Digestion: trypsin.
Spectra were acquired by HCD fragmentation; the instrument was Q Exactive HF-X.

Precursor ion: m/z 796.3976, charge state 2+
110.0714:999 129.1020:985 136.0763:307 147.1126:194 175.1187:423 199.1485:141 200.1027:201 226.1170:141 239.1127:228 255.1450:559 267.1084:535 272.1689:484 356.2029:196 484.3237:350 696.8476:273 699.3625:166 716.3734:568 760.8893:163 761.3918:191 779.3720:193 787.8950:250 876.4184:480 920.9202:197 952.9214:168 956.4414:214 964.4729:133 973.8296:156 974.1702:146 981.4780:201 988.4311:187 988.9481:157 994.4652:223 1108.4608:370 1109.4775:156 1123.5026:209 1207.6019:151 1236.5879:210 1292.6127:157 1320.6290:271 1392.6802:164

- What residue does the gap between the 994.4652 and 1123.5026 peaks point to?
  Measured gap 129.0374 versus residue mass 129.0426: a match to glutamate (E).

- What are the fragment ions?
  716.37  y6
255.15  y2-17
272.17  y2
876.42  b7
175.12  y1
1108.46  b9
484.32  y4
136.08  imm Y
696.85  y11^2+
1320.63  b11
994.47  y8
1236.59  y10
1123.50  y9
200.10  b2
356.20  b3
761.39  b6
1392.68  y11

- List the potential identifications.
  AQRIEYDCELVPR
Chance of being right: 99%

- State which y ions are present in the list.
  y1, y2, y4, y6, y8, y9, y10 and y11.

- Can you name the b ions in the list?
  b2, b3, b6, b7, b9 and b11.